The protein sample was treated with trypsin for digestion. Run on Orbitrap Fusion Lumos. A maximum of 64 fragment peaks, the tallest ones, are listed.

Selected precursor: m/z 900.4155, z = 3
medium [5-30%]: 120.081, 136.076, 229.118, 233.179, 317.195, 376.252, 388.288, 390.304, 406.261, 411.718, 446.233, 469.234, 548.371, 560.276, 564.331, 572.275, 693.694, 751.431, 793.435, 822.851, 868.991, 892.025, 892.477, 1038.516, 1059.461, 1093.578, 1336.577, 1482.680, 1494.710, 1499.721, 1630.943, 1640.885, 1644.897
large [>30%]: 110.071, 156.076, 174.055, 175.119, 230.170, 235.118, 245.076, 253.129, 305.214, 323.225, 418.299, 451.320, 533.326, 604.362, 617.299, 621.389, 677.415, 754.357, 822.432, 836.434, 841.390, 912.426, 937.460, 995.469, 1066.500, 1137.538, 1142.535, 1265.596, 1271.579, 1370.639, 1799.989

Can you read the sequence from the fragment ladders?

With a charge of 3+, the precursor at m/z 900.4155 amounts to 2698.225 Da as a neutral molecule.

Take water plus a proton (19.018) as the start and read the y series from the C-terminus:
y1 175.119: +156.101 = R
y3 317.195: +142.076 = perhaps A + A
y4 446.233: +129.038 = E
y5 560.276: +114.043 = N
y6 617.299: +57.023 = G
y7 754.357: +137.058 = H
y8 841.390: +87.033 = S
y9 912.426: +71.036 = A
y10 1059.461: +147.035 = M(+15.99)
Step from the final y ion to the whole peptide (MH+): 1639.77 = an unassigned stretch

Stepping through the b ions from the N-terminus, beginning from a proton (1.007):
b1 418.299: +417.292 = L/I with the terminal +304.21
b2 533.326: +115.027 = D
b3 604.362: +71.036 = A
b ion 822.432: +218.070 = a gap that may be A + M(+15.99), or M + S (this step gives no order)
b ion 937.460: +115.028 = D
b ion 1066.500: +129.040 = E
b ion 1137.538: +71.038 = A
b ion 1265.596: +128.058 = Q

Joining the ladders at b 1265.596 and y 1059.461: 375.18 = an unassigned stretch

Result: (+304.21)-LDA[gap 218.070]DEAQ[gap 375.18]M(+15.99)ASHGNE[gap 142.076]R, incomplete where a mass is shown. Mass does not tell L from I, so L stands for either.

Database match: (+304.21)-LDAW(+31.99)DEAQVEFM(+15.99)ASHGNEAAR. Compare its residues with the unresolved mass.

218.070: W(+31.99), 218.069 by calculation
375.18: VEF, 375.179 by calculation
142.076: AA, 142.074 by calculation
Its calculated mass is 2698.225 Da, and the precursor gives 2698.225.

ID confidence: highly likely, 90%
Fragment matches:
| m/z | ion |
|---|---|
| 1137.54 | b7+ |
| 937.46 | b5+ |
| 754.36 | y7+ |
| 822.43 | b4+ |
| 841.39 | y8+ |
| 110.07 | H immonium |
| 175.12 | y1+ |
| 617.30 | y6+ |
| 1066.50 | b6+ |
| 995.47 | y10-CH4SO+ |
| 418.30 | b1+ |
| 305.21 | intact tag |
| 912.43 | y9+ |
| 1142.54 | y11-CH4SO+ |
| 533.33 | b2+ |
| 1271.58 | y12-CH4SO+ |
| 604.36 | b3+ |
| 245.08 | int DE |
| 1265.60 | b8+ |
| 1370.64 | y13-CH4SO+ |
| 560.28 | y5+ |
| 120.08 | F immonium |
| 317.20 | y3+ |
| 446.23 | y4+ |
| 229.12 | int VE |
| 1059.46 | y10+ |
| 390.30 | a1+ |